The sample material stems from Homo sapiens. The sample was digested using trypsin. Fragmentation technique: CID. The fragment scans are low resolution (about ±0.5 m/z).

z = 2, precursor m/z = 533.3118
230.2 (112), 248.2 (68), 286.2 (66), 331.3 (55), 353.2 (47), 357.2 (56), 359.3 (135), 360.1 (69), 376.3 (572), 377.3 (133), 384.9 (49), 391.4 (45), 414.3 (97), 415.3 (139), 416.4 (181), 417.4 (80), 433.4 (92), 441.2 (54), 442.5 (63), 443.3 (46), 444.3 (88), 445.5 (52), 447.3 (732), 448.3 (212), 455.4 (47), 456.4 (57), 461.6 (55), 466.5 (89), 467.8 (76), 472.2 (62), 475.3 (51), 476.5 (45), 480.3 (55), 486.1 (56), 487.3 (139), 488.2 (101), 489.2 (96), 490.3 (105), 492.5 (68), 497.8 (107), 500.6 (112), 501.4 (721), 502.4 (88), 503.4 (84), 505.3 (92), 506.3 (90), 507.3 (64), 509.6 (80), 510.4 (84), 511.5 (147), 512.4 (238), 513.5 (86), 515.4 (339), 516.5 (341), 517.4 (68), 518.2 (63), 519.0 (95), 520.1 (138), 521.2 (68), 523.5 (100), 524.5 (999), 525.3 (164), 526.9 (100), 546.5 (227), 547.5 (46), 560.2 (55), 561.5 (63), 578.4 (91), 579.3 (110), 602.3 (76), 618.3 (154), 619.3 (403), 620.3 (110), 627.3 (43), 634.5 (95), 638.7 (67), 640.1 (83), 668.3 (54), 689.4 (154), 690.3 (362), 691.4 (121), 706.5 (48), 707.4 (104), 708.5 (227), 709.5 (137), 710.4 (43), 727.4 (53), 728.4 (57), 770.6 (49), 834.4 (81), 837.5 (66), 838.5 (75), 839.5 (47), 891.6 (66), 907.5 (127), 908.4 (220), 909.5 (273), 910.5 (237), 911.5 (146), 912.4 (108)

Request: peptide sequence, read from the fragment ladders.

The 2+ precursor at m/z 533.3118 corresponds to a neutral mass of 1064.609 Da.

y series read C-terminus first; origin at water plus a proton (19.018):
y1 376.3: +357.3 = K(+229.16)
y2 447.3: +71.0 = A
y3 546.5: +99.2 = V
y4 709.5: +163.0 = Y
y5 838.5: +129.0 = E
Delta (MH+ - last y): 227.1 = a gap, perhaps A + R, or L/I + N, or Q + V

b series from the N-terminal end, starting value H+ (1.007):
b? 357.2: +356.2 = a gap, left open
b? 619.3: +262.1 = a gap, perhaps D + F, or D + M(+15.99), or M + M, or V + Y
b? 690.3: +71.0 = A
Gap from the last b ion to MH+ - H2O: 357.3 = K(+229.16)

Together the steps give <gap 227.1>EYVAK[TMT6plex], with each open stretch written as its mass.

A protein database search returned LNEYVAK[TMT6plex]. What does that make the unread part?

227.1: LN, 227.127 by calculation
Its calculated mass is 1064.607 Da, and the precursor gives 1064.609.

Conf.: near certain
Ions assigned: 357.2 = b3, 376.3 = y1, 377.3 = y1 isotope, 447.3 = y2, 448.3 = y2 isotope, 524.5 = precursor-H2O²⁺, 546.5 = y3, 547.5 = y3 isotope, 602.3 = b5-NH3, 619.3 = b5, 620.3 = b5 isotope, 690.3 = b6, 691.4 = b6 isotope, 709.5 = y4, 710.4 = y4 isotope, 838.5 = y5, 839.5 = y5 isotope